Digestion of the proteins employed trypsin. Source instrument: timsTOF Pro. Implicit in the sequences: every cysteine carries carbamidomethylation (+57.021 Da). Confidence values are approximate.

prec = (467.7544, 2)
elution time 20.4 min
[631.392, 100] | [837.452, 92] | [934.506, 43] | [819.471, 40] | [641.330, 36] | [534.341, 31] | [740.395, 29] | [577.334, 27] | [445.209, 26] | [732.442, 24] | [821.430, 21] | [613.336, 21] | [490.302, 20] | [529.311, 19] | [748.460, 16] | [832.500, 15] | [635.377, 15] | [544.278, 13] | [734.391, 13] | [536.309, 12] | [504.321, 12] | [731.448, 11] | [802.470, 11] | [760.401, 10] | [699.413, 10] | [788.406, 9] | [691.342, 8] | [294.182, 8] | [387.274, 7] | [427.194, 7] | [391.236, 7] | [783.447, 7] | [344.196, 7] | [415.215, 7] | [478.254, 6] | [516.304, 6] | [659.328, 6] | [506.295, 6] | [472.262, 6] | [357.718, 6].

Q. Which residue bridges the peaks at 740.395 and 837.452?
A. Delta = 97.057; match: proline (P) (residue mass 97.053).

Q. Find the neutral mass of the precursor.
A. 933.494 Da [(m/z − 1.00728) × 2].

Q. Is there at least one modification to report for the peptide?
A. Modifications to report: none.

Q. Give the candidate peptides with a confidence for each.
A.
- PPYSPVFK | 99%

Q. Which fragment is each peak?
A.
294.18  y2
344.20  internal PVF
427.19  b4-H2O
445.21  b4
490.30  y4
544.28  internal PYSPV
577.33  y5
613.34  a6
641.33  b6
691.34  internal PYSPVF
740.40  y6
760.40  a7
788.41  b7
837.45  y7
934.51  precursor

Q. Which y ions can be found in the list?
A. y2, y4, y5, y6 and y7.

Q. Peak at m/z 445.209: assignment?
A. m/z 445.209: b4, the first 4 residues (PPYS), charge 1+.